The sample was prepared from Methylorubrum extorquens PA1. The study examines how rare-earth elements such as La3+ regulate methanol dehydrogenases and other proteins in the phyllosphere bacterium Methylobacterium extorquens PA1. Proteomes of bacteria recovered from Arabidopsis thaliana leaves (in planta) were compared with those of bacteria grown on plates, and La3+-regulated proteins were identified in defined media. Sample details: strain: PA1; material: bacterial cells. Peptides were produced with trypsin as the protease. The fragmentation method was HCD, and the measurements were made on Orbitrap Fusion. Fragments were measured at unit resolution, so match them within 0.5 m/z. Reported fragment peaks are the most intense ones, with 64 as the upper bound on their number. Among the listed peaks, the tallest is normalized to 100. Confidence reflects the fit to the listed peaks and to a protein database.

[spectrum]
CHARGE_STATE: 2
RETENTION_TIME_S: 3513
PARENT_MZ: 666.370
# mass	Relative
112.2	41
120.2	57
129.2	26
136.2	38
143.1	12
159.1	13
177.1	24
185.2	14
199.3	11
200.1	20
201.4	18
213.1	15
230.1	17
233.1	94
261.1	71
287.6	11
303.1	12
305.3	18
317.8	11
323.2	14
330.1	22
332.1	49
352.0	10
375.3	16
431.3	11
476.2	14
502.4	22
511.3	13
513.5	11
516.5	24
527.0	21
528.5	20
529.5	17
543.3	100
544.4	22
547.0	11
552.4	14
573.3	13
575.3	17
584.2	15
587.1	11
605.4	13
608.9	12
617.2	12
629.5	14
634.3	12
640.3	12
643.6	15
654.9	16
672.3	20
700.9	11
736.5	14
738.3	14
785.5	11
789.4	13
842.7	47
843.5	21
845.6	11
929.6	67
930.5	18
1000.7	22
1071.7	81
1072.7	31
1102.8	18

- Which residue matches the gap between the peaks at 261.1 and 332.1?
  Peak-to-peak difference 71.0; matches alanine (A), residue mass 71.0.

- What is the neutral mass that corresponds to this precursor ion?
  Neutral mass: 1330.725 Da; formula: (m/z − 1.00728) × 2.

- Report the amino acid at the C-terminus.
  Arginine, written R.

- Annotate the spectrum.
  y5 (543.3) | y6 +E (672.3) | y7 +L (785.5) | y8 +G (842.7) | y9 +S (929.6) | y10 +A (1000.7) | y11 +A (1071.7) | b2 +FI (261.1) | b3 +A (332.1) | b8 (789.4) | a2 (233.1) | a4 (375.3) | y5 13C (544.4) | y8 13C (843.5) | y9 13C (930.5) | y11 13C (1072.7)

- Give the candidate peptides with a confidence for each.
  FIAASGLEPGTLR (very strong)

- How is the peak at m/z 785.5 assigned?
  At m/z 785.5: y7, corresponding to the last 7 residues (LEPGTLR), charge 1+.

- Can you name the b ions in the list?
  b2, b3 and b8.